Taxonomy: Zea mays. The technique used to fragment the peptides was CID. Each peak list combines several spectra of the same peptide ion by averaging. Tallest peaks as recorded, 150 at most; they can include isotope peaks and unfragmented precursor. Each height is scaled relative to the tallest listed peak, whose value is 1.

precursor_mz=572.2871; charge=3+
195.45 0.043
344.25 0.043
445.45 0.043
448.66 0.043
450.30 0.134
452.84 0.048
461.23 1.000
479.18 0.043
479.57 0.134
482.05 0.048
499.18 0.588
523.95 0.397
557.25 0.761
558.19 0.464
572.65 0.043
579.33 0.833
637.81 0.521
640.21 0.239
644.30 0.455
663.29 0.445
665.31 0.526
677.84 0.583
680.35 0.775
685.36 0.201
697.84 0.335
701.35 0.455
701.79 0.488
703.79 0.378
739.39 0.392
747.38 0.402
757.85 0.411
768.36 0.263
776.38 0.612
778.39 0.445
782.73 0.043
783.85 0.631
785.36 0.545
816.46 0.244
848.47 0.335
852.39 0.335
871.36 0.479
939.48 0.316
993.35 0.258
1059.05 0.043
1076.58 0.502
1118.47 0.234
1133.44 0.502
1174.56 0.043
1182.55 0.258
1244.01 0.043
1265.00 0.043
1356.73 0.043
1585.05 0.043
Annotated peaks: 579.33 (y4); 680.35 (y5 +T); 939.48 (y7 +VC[Carbamidomethyl]); 701.35 (y11++); 461.23 (b4); 776.38 (b7 +VN[Deamidated]T)
Match: VVDFVN[Deamidated]TVC[Carbamidomethyl]TLQYR
How sure: probable, 90%
Mods: deamidation on N6 and carbamidomethylation on C9
Calculated mass: 1713.8396 Da
Explained intensity: 23%
Bond coverage: 5 of 13
Residues whose order the peaks leave open: V1-D3, V5-T7, V8-C9, L11-R14